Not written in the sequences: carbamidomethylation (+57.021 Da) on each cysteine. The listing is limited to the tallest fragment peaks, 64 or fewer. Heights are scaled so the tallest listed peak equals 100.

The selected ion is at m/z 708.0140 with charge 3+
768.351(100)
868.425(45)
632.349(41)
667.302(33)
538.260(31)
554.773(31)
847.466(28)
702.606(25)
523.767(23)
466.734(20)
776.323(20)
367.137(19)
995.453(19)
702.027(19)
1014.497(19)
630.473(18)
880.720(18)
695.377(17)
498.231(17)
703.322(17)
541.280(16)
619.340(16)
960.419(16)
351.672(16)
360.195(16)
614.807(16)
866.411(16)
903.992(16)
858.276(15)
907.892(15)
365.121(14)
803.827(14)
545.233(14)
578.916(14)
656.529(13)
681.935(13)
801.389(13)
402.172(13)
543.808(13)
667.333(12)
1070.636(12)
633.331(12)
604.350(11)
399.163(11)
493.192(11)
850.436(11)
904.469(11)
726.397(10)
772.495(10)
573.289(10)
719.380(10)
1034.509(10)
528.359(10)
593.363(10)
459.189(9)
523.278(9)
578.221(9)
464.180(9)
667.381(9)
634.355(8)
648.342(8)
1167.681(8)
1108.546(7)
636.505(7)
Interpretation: GHGAPVLSM(+15.99)ELFVTEAYER
Reliability: 90%
Other candidates: nothing close
Mods: oxidation on M9
Explained intensity: 33%
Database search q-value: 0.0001
Precursor neutral mass: 2121.020 Da
Residues the ladder does not order: G1-L7, F12-V13, A16-R19
Assigned peaks: y4 = 538.260; y5 = 667.302; y6 = 768.351; y8 = 1014.497; b7 = 632.349; b8 = 719.380; b8(2+) = 360.195; b9 = 866.411; b10 = 995.453; b10(2+) = 498.231; b11 = 1108.546; b11(2+) = 554.773; a7 = 604.350; int. EAYE = 493.192

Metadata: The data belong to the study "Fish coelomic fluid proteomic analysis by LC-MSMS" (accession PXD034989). The digestion used trypsin. The data come from timsTOF Pro.